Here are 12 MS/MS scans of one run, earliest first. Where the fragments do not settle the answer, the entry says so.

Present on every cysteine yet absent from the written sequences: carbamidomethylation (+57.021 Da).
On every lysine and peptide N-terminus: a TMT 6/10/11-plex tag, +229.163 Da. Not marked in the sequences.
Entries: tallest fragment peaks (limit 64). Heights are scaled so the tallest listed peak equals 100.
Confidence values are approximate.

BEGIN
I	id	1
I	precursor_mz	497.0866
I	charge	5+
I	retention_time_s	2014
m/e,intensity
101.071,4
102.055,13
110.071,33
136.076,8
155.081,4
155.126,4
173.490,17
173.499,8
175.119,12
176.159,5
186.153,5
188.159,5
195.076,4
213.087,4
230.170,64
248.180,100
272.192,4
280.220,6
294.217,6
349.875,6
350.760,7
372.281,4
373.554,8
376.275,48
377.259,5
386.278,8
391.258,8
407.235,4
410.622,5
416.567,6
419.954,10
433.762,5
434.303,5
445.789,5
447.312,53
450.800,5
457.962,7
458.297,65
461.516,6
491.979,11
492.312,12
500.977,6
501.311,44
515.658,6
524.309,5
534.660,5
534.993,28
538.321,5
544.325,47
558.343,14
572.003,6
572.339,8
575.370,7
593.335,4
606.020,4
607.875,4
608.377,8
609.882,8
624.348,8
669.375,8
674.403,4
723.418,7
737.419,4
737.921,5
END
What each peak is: y1 +K at 376.28; y2 +A at 447.31; y3 +Q at 575.37; b1 2+ +K at 294.22; b2 2+ +L at 350.76; b3 2+ +A at 386.28; b4 2+ +E at 450.80; b5 3+ +K at 419.95; b6 3+ +D at 458.30; b7 3+ +E at 501.31; b8 3+ +E at 544.33; b9 3+ +M(ox) at 593.34; y3-NH3 at 558.34; imm. Q at 101.07; imm. E at 102.06; intact tag at 230.17
Leading candidate: KLAEKDEEM(ox)EQAK
Posterior probability: 0.99
Share of listed intensity explained: 47%

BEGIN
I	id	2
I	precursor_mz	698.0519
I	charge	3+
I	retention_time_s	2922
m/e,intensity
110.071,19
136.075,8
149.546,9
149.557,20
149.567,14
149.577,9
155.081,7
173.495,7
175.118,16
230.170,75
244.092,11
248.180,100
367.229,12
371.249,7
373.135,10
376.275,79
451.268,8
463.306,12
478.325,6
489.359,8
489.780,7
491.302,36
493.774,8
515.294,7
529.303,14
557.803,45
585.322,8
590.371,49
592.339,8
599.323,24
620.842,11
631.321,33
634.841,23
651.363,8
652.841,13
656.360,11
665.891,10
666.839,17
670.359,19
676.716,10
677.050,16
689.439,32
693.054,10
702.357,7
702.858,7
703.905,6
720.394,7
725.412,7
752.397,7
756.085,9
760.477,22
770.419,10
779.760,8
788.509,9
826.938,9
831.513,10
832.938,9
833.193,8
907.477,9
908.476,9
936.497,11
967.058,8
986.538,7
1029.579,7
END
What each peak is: y1 +K at 376.28; y2 +D at 491.30; y3 +V at 590.37; y4 +V at 689.44; y5 +A at 760.48; y6 +A at 831.51; y7 2+ +M(ox) at 489.78; b7 at 986.54; b7 2+ at 493.77; b9 2+ +AG at 557.80; b10 2+ +M(ox) at 631.32; b11 2+ +A at 666.84; b12 2+ +A at 702.36; p-CH4SO 3+ at 676.72; intact tag at 230.17; p-CH4SO 3+ isotope at 677.05; b12 2+ isotope at 702.86
Leading candidate: RAAQLCGAGM(ox)AAVVDK
Posterior probability: 0.99
Share of listed intensity explained: 44%

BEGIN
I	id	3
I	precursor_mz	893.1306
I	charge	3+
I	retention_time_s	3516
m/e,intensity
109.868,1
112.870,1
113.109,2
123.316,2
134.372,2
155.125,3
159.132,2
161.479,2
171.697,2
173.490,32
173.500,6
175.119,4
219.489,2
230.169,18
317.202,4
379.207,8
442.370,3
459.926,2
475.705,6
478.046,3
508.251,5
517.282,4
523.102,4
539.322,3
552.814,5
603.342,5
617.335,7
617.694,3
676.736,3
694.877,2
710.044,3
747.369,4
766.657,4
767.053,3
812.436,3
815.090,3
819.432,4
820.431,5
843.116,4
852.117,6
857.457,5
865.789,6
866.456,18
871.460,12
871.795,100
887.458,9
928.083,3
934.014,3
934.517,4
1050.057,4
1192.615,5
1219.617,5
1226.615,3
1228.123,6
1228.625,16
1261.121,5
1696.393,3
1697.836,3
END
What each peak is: y1 +R at 175.12; y3 +FG at 379.21; y4 +E at 508.25; b1 +S at 317.20; b3 +AE at 517.28; b5 +TE at 747.37; b6 2+ +K at 552.81; b7 2+ +E at 617.34; p-CH4SO 3+ at 871.80; p-NH3 3+ at 887.46; intact tag at 230.17
Leading candidate: SAETEKEMATM(ox)KEEFGR
Posterior probability: 0.45
Competing matches: SAETEKEM(ox)ATMKEEFGR (confidence 0.45)

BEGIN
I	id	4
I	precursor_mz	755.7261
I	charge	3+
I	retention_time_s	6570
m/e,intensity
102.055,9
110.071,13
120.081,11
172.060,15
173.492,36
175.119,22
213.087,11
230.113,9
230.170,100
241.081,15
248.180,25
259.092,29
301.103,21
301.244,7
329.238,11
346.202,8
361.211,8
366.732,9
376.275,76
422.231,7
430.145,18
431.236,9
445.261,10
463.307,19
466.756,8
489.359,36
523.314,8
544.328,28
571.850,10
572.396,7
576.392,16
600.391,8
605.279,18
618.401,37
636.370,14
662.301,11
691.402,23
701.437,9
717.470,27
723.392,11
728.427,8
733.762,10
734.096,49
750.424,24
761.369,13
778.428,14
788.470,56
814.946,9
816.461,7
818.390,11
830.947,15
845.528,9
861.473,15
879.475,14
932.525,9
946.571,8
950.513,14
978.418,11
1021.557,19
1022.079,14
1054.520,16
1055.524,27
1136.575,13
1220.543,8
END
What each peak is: y1 +R at 175.12; y4 2+ +EAK at 366.73; y7 2+ +LAE at 523.31; y13 2+ at 830.95; b1 +M at 361.21; b3 +ED at 605.28; b4 +G at 662.30; b5 +V at 761.37; b6 +G at 818.39; b7 +C at 978.42; b9 +LE at 1220.54; imm. E at 102.06; intact tag at 230.17
Leading candidate: MEDGVGCLELAEEAKR
Posterior probability: 0.90
Share of listed intensity explained: 21%
Probable second peptide in the scan: SQVFSTAADGQTQVEIK, charge 3, m/z 756.41; its peaks: y1 at 376.28; b2 at 445.26; y2 at 489.36; b3 at 544.33; y3 at 618.40; y4 at 717.47; b5 at 778.43; y5 at 845.53; b6 at 879.48; y6 at 946.57; b7 at 950.51; b8 at 1021.56; b9 at 1136.58

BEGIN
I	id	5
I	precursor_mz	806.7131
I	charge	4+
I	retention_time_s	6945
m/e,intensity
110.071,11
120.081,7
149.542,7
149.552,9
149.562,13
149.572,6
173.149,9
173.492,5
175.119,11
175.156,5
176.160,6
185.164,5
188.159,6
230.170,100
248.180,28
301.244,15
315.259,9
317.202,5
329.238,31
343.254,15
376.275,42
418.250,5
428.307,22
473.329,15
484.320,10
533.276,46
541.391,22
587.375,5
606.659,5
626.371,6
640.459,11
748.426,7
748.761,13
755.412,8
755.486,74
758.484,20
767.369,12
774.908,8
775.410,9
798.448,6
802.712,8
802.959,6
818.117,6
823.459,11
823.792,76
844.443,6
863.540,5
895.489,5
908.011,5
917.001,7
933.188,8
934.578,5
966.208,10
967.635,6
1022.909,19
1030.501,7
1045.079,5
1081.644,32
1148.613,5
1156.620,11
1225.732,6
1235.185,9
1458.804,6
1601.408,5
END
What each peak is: y1 +K at 376.28; y4 +AYK at 967.64; y4 2+ at 484.32; y13 3+ at 748.43; y15 2+ +PE at 1235.19; y15 3+ at 823.79; b1 +V at 329.24; b2 +V at 428.31; b3 +I at 541.39; b4 +V at 640.46; b5 +D at 755.49; a1 at 301.24; intact tag at 230.17; y13 3+ isotope at 748.76
Leading candidate: VVIVDPETNKEMSVQEAYKK
Posterior probability: 0.90
Share of listed intensity explained: 48%

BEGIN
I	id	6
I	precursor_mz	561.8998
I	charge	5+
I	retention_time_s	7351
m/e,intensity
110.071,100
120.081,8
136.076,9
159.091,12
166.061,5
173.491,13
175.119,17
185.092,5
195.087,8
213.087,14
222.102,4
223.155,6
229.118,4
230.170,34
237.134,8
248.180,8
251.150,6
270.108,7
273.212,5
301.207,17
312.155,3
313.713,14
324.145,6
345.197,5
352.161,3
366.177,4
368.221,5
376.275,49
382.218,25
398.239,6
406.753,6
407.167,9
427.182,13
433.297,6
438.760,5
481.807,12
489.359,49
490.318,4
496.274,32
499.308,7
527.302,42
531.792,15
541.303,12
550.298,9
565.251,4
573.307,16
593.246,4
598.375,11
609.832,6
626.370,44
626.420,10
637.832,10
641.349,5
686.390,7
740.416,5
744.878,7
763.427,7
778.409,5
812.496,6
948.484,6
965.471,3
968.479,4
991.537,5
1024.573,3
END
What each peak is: y1 +K at 376.28; y2 +L at 489.36; y3 +H at 626.42; y3 2+ at 313.71; y4 +W at 812.50; y4 2+ at 406.75; y6 +PD at 1024.57; y7 2+ +G at 541.30; y8 2+ +H at 609.83; b1 +A at 301.21; b3 +PE at 527.30; b4 +V at 626.37; b5 +H at 763.43; b5 2+ at 382.22; b6 2+ +L at 438.76; b7 +D at 991.54; b7 2+ at 496.27; b8 2+ +A at 531.79; b10 2+ +PD at 637.83; b12 2+ +VD at 744.88; y4-NH3 2+ at 398.24; a1 at 273.21; a3 at 499.31; a4 at 598.38; int PD-CO at 185.09; int HG at 195.09; int PD at 213.09; int HL-CO at 223.16; int EV at 229.12; int VH at 237.13; int HL at 251.15; int GPD at 270.11; int PDV at 312.16; int WH at 324.15; int DVH at 352.16; int EVH at 366.18; int HGPD at 407.17; int PDVD at 427.18; imm. H at 110.07; imm. W at 159.09; intact tag at 230.17
Leading candidate: APEVHLDAPDVDVHGPDWHLK
Posterior probability: 0.99
Share of listed intensity explained: 80%
Probable second peptide in the scan: DLDIFDR, charge 2, m/z 561.80; its peaks: y1 at 175.12; y4 at 550.30; b3 at 573.31; b4 at 686.39; y6 at 778.41; b6 at 948.48

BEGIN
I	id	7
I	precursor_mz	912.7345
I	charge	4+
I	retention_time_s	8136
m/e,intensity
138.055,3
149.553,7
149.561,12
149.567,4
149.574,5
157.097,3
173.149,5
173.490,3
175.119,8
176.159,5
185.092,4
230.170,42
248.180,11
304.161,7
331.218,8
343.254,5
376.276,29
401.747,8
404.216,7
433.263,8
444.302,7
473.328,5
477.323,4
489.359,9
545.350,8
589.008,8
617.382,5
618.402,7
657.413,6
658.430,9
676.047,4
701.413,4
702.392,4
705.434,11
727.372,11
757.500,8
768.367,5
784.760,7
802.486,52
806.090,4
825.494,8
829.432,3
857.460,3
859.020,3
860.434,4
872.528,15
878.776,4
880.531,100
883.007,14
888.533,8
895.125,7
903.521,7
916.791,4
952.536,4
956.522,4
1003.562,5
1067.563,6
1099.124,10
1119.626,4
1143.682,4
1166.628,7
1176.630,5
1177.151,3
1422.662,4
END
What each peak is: y1 +K at 376.28; y2 +L at 489.36; y3 +E at 618.40; y4 +S at 705.43; y5 +P at 802.49; y5 2+ at 401.75; b3 2+ +YKD at 433.26; b8 2+ at 825.49; b9 2+ +D at 883.01; b9 3+ at 589.01; b10 2+ +M(ox) at 956.52; b14 3+ at 806.09; y13-NH3 2+ at 860.43; int KDLA at 657.41; intact tag at 230.17
Leading candidate: YKDLAQKDDM(ox)IFEDCGNVPSELK
Posterior probability: 0.90
Share of listed intensity explained: 36%
Probable second peptide in the scan: TLTIVDTGIGM(ox)TK, charge 2, m/z 912.53; its peaks: b2 at 444.30; y2 at 477.32; b3 at 545.35; b4 at 658.43; b5 at 757.50; b6 at 872.53; y7 at 952.54; y8 at 1067.56; b9 at 1143.68; y9 at 1166.63

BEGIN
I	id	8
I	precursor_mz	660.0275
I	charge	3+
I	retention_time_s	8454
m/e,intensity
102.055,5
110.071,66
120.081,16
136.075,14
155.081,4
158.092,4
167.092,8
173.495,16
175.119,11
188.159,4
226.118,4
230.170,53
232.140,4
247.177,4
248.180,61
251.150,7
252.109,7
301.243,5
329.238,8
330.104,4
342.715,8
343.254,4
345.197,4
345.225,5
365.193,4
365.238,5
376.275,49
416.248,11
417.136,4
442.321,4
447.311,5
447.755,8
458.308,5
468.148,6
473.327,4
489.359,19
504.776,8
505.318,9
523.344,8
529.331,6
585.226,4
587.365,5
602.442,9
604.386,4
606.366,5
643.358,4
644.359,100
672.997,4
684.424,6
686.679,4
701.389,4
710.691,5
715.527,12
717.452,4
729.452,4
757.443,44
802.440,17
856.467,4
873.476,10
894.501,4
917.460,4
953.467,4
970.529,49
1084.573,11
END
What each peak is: y1 +R at 175.12; y2 +G at 232.14; y3 +I at 345.23; y4 +L at 458.31; y6 +NE at 701.39; y7 +T at 802.44; y8 +A at 873.48; y9 +P at 970.53; y10 +N at 1084.57; b1 +W at 416.25; b2 +I at 529.33; b3 +D at 644.36; b4 +I at 757.44; b5 +H at 894.50; b5 2+ at 447.76; b6 2+ +N at 504.78; y1-NH3 at 158.09; a4 at 729.45; int IH at 251.15; int HN at 252.11; int IHN at 365.19; imm. E at 102.06; imm. H at 110.07; intact tag at 230.17
Leading candidate: WIDIHNPATNELIGR
Posterior probability: 0.99
Share of listed intensity explained: 56%

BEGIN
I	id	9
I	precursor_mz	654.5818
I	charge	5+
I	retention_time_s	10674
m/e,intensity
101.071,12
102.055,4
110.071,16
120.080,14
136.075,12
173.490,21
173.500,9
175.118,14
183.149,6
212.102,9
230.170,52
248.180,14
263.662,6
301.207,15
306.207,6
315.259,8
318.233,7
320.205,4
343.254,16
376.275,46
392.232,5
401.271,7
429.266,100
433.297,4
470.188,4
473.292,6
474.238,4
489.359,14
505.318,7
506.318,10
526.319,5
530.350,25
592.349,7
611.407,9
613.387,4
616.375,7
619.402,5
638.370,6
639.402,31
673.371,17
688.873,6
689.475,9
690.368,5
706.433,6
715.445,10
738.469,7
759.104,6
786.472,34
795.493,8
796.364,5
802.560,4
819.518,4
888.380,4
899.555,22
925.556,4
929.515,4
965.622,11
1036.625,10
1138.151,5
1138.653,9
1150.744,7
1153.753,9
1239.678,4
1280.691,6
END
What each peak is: y1 +R at 175.12; y5 at 616.38; y6 +V at 715.45; y9 +HLA at 1036.63; y11 +ED at 1280.69; y14 2+ +KLV at 925.56; y18 2+ at 1138.15; y18 3+ at 759.10; b1 +A at 301.21; b2 +Q at 429.27; b3 +P at 526.32; b4 +L at 639.40; b5 +V at 738.47; b6 +G at 795.49; a2 at 401.27; a4 at 611.41; int PN at 212.10; int DK at 473.29; imm. Q at 101.07; imm. E at 102.06; imm. H at 110.07; intact tag at 230.17; y18 2+ isotope at 1138.65
Leading candidate: AQPLVGAQPNVDKLVEDHLAVQSLIR
Posterior probability: 0.99
Share of listed intensity explained: 46%

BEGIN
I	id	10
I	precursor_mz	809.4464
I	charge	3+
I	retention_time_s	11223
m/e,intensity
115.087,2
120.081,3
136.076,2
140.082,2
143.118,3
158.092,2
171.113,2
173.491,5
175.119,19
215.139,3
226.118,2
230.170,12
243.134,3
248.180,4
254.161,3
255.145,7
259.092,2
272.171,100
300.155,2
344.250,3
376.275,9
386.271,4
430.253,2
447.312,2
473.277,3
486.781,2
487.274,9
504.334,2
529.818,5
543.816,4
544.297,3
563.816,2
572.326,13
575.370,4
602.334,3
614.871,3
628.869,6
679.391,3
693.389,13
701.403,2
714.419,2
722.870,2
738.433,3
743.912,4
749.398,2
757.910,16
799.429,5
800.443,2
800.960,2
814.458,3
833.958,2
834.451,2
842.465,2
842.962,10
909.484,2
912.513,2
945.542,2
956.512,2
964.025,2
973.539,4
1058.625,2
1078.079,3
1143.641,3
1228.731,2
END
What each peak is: y1 +R at 175.12; y2 +P at 272.17; y7 at 799.43; y8 +L at 912.51; b1 +R at 386.27; b5 2+ at 430.25; b6 +N at 973.54; b6 2+ at 487.27; b7 2+ +L at 543.82; b8 +G at 1143.64; b8 2+ at 572.33; b9 2+ +L at 628.87; b10 2+ +E at 693.39; b11 2+ +E at 757.91; b12 2+ +L at 814.46; b13 2+ +G at 842.96; b15 2+ +IE at 964.03; b17 2+ +LD at 1078.08; y1-NH3 at 158.09; y2-H2O at 254.16; y2-NH3 at 255.15; b4-NH3 at 714.42; b5-NH3 at 842.47; b6-NH3 at 956.51; b8-NH3 2+ at 563.82; b11-NH3 2+ at 749.40; b13-H2O 2+ at 833.96; b13-NH3 2+ at 834.45; a6 at 945.54; int LG-CO at 143.12; int LG at 171.11; int LE-CO at 215.14; int LE at 243.13; int EE at 259.09; int GLE at 300.16; imm. F at 120.08; intact tag at 230.17
Leading candidate: RPFTQNLGLEELGIELDPR
Posterior probability: 0.99
Share of listed intensity explained: 78%

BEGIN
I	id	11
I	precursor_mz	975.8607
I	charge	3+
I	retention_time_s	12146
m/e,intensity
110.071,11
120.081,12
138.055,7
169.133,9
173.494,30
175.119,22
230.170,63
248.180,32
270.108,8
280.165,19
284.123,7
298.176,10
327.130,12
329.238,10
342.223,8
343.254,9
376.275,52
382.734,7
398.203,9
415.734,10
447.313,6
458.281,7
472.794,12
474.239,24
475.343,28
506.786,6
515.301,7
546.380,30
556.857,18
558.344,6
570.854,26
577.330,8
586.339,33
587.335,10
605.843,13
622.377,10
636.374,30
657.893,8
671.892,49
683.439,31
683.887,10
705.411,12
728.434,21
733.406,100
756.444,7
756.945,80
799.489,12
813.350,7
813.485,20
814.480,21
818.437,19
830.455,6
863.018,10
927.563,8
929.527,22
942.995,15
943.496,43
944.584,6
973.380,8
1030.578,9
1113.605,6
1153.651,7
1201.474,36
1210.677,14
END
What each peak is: y1 +K at 376.28; y2 +V at 475.34; y3 +A at 546.38; y4 +H at 683.44; y4 2+ at 342.22; y5 +M at 814.48; y6 +L at 927.56; y8 +PE at 1153.65; y8 2+ at 577.33; y9 +G at 1210.68; y9 2+ at 605.84; y11 2+ +GV at 683.89; y14 2+ +PGD at 818.44; b1 +V at 329.24; b2 +E at 458.28; b3 +G at 515.30; b4 +A at 586.34; b5 +F at 733.41; b6 +P at 830.46; b7 +V at 929.53; b8 +T at 1030.58; b9-CH4SO at 1113.61; a4 at 558.34; a5 at 705.41; int PGD at 270.11; int PVT-H2O at 280.17; int GPE at 284.12; int PVT at 298.18; int PGDG at 327.13; imm. H at 110.07; imm. F at 120.08; intact tag at 230.17
Leading candidate: VEGAFPVTM(ox)LPGDGVGPELMHAVK
Posterior probability: 0.99
Share of listed intensity explained: 50%
Probable second peptide in the scan: EDIKPVMALGIVPMCSYQMER, charge 3, m/z 975.84; its peaks: y1 at 175.12; b2 at 474.24; y6 at 813.35; b4 at 944.58; y7 at 973.38; y9 at 1201.47

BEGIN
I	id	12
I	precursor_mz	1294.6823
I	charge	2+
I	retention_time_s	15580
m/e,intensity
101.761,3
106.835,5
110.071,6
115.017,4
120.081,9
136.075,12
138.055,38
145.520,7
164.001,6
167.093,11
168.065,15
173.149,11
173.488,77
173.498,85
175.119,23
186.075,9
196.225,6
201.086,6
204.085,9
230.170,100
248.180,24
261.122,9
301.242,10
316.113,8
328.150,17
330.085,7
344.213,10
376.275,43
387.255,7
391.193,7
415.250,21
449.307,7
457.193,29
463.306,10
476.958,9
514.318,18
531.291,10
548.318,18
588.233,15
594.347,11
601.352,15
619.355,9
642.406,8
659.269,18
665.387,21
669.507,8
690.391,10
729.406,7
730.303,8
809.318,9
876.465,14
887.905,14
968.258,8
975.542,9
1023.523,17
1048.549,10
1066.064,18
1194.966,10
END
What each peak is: y1 +K at 376.28; y2 +S at 463.31; y3 +M at 594.35; y4 +A at 665.39; b1 +N at 344.21; b2 +A at 415.25; b3 +V at 514.32; b4 +S at 601.35; b5 +Q at 729.41; b6 +F at 876.47; b7 +V at 975.54; a2 at 387.26; imm. F at 120.08; intact tag at 230.17
Leading candidate: NAVSQFVSSMSASADVLAMSK
Posterior probability: 0.99
Share of listed intensity explained: 31%

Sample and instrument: The sample analysed here came from Sus scrofa domesticus. Recorded for this sample: strain: Large White; material: myocardial tissue. Proteins were subjected to digestion with trypsin. Instrument used: Orbitrap Fusion. Fragmentation used: HCD.